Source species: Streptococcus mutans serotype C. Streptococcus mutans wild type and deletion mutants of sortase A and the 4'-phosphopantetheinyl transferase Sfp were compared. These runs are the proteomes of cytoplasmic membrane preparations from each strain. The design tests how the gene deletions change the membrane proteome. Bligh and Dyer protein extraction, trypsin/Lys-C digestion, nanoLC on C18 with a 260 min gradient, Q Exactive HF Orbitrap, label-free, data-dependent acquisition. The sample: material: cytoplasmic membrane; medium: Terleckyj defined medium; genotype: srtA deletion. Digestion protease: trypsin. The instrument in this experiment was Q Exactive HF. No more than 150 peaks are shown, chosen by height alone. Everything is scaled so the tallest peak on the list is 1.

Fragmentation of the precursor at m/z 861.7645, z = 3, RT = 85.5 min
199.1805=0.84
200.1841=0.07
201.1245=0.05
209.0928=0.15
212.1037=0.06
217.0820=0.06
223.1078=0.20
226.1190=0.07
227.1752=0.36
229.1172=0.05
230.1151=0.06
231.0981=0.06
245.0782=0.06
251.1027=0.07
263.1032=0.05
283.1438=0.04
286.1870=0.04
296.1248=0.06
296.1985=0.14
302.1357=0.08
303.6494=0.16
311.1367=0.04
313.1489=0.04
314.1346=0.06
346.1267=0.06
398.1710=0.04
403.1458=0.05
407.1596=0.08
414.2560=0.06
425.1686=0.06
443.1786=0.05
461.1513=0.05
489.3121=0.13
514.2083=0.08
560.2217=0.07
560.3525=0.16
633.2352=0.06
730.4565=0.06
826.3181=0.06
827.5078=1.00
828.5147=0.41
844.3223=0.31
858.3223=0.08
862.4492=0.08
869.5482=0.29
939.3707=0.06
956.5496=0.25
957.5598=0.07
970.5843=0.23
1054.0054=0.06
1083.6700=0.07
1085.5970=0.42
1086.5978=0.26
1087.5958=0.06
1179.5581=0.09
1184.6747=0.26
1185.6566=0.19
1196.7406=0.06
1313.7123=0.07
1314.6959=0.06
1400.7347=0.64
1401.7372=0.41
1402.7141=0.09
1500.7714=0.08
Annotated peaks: 489.3121 -> y4; 560.3525 -> y5 +A; 730.4565 -> y7 +AV; 827.5078 -> y8 +P; 414.2560 -> y8(2+); 956.5496 -> y9 +E; 1085.5970 -> y10 +E; 1184.6747 -> y11 +V; 1313.7123 -> y12 +E; 1400.7347 -> y13 +S; 1054.0054 -> y19(2+); 227.1752 -> b2 +II; 286.1870 -> y2-17; 296.1985 -> b3-18; 199.1805 -> a2; 201.1245 -> IS internal; 217.0820 -> DT internal; 223.1078 -> SY-28 internal; 229.1172 -> EV internal; 245.0782 -> DE internal; 251.1027 -> SY internal; 263.1032 -> FD internal; 283.1438 -> YF-28 internal; 311.1367 -> YF internal; 346.1267 -> TDE internal; 398.1710 -> SYF internal; 461.1513 -> DTDE internal; 200.1841 -> a2 iso1; 828.5147 -> y8 iso1; 957.5598 -> y9 iso1; 1086.5978 -> y10 iso1; 1087.5958 -> y10 iso2; 1401.7372 -> y13 iso1
Shortlist: {"IISYFDTDEVSEVEEPAVASVKR": "99%"}
PTMs: none; Molecular formula: C114H179N27O41; Monoisotopic mass: 2582.2752 Da; Precursor mass error: -1.4 ppm; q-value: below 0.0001; From protein: Cell division protein SepF (sepF, Q8DVD7); Position in protein: 10-32; Protein's organism: Streptococcus mutans